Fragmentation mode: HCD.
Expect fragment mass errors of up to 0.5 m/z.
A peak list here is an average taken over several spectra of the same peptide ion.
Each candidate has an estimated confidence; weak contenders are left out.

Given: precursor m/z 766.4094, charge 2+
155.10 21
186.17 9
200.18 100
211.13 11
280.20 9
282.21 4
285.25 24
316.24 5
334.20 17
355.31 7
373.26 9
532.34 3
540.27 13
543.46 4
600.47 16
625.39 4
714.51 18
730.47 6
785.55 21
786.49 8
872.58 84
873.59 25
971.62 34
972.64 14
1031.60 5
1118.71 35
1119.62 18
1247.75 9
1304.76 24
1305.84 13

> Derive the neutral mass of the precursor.
Result 1530.804 Da; calc: (m/z − 1.00728) × 2.

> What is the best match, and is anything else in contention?
NLGEFVSANVPTVGK, confident, 99%

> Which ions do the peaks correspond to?
a2 200.18 | y9 872.58 | y11 1118.71 | y10 971.62 | y9 isotope 873.59 | b3 285.25 | y13 1304.76 | y8 785.55 | y7 714.51 | y11 isotope 1119.62 | y6 600.47 | y10 isotope 972.64 | y13 isotope 1305.84 | b2-NH3 211.13 | y2-H2O 186.17 | y12 1247.75 | y8 isotope 786.49 | b7-NH3 730.47 | b10 1031.60 | b5-H2O 543.46

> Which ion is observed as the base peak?
m/z 200.18 is a2: the first 2 residues (NL), charge 1+, minus CO.